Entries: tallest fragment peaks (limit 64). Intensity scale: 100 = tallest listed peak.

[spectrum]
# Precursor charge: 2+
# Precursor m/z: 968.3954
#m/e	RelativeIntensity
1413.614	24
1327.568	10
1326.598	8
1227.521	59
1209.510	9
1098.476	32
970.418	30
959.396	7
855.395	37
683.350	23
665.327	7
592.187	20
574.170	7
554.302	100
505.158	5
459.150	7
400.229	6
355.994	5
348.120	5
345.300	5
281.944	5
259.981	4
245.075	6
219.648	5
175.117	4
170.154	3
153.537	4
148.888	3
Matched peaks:
* 175.117 = y1
* 400.229 = y3
* 554.302 = y5
* 683.350 = y6
* 855.395 = y8
* 970.418 = y9
* 1098.476 = y10
* 1227.521 = y11
* 1326.598 = y12
* 1413.614 = y13
* 245.075 = b2
* 665.327 = y6-18
* 1209.510 = y11-18
* 505.158 = b4-18
* 592.187 = b5-18
* 959.396 = prec-18(2+)
Peptide: EDYDSVEQDGDEPGPQR
Chance of being right: 99%
Modified residues: none; Elemental formula: C78H114N22O36; Precursor error: -0.2 ppm; Bond coverage: 11 of 16; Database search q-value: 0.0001; Protein's organism: Homo sapiens

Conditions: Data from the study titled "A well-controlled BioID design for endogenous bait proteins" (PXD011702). The sample originates from Homo sapiens. Recorded for this sample: strain: HCT116; material: cells; treatment: doxorubicin and biotin; dose: doxorubicin 1 µM; biotin 50 µM; time: 24 h; medium: McCoy's 5A with dialyzed FBS; extract: streptavidin enrichment of biotinylated proteins. Proteolytic enzyme: trypsin. Acquisition was done on Q Exactive. Multiply charged fragments may be listed at their singly charged m/z, since the data were charge-deconvoluted.